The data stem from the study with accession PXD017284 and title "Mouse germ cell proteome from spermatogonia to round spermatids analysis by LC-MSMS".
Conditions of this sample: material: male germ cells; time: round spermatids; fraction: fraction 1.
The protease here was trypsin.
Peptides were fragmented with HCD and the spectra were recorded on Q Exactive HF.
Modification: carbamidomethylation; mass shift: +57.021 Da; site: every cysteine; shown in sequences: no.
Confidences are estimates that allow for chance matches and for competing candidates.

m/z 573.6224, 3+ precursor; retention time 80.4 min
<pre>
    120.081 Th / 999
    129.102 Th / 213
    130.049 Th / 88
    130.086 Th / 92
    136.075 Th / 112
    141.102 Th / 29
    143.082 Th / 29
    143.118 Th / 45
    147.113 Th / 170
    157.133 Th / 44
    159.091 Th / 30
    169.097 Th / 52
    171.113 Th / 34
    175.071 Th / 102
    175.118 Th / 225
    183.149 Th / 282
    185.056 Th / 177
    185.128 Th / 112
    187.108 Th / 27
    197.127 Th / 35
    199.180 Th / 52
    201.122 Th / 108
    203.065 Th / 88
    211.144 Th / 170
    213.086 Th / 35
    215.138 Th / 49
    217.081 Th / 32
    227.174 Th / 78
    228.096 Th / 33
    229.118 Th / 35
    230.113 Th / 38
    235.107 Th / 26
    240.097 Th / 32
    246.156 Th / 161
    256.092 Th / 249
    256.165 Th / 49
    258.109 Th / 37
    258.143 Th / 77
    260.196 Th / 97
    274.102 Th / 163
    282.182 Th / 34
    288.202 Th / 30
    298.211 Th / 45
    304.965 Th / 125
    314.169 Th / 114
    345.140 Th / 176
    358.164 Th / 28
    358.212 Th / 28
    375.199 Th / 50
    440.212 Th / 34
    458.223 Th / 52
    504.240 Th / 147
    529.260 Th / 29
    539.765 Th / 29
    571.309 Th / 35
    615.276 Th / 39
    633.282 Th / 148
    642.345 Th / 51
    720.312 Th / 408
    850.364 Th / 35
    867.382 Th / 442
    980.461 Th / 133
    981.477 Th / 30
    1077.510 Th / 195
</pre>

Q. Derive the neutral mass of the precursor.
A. 1717.845 Da, found by subtracting 1.00728 from the m/z and multiplying the difference by 3.

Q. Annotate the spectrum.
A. 175.12: y1 +R, 246.16: y2 +A, 375.20: y3 +E, 504.24: y4 +E, 633.28: y5 +E, 720.31: y6 +S, 867.38: y7 +F, 980.46: y8 +L, 1077.51: y9 +P, 203.07: b2 +DS, 274.10: b3 +A, 345.14: b4 +A, 458.22: b5 +L, 571.31: b6 +L, 642.35: b7 +A, 615.28: y5-H2O, 850.36: y7-NH3, 185.06: b2-H2O, 256.09: b3-H2O, 440.21: b5-H2O, 175.07: a2, 141.10: AP-CO internal, 143.08: AA internal, 157.13: AL-CO internal, 169.10: AP internal, 183.15: PL-CO internal, 185.13: AL internal, 199.18: LL-CO internal, 211.14: PL internal, 217.08: SE internal, 227.17: LL internal, 230.11: SAA internal, 235.11: FS internal, 256.17: AAL internal, 282.18: LAP internal, 298.21: ALL internal, 358.21: PLF internal, 120.08: imm(F)

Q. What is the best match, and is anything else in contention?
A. {"DSAALLAPLFSEEEAR": "very strong"}